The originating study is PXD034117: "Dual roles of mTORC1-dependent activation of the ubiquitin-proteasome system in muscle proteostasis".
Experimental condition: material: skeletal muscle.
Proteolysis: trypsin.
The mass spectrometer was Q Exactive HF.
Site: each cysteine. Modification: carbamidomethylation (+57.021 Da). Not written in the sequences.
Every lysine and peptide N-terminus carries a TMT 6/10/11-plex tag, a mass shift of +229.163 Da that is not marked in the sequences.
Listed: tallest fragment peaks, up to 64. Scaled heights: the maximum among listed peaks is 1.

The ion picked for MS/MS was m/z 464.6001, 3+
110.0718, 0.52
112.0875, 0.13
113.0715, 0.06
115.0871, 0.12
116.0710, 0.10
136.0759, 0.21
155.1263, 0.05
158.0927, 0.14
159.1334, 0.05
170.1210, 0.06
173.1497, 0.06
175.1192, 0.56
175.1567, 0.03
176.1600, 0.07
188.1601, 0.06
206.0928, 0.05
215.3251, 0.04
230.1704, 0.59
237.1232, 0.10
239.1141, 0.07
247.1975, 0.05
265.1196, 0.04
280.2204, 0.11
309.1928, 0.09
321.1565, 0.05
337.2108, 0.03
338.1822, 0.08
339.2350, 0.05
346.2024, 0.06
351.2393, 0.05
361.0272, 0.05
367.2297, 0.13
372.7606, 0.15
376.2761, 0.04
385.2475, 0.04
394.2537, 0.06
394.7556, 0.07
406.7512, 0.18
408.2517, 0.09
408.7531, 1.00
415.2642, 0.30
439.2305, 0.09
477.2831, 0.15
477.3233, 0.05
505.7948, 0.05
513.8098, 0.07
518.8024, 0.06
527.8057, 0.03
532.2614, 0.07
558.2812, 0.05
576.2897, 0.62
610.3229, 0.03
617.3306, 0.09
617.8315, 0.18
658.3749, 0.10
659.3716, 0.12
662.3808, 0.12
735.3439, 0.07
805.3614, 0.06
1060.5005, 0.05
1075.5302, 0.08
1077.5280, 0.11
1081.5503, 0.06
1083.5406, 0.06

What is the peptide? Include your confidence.
KNDHTYR, probability 99%

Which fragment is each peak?
y1 175.1192
y2 338.1822
y3 439.2305
y4 576.2897
y6 805.3614
b2^2+ 351.2393
b3^2+ 408.7531
b4^2+ 477.2831
b5^2+ 527.8057
y1-NH3 158.0927
y2-NH3 321.1565
y4-H2O 558.2812
b5-H2O^2+ 518.8024
internal TY-CO 237.1232
internal HT 239.1141
internal TY 265.1196
immonium H 110.0718
immonium R-NH3 112.0875
immonium Y 136.0759
whole tag 230.1704

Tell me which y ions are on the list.
y1, y2, y3, y4 and y6.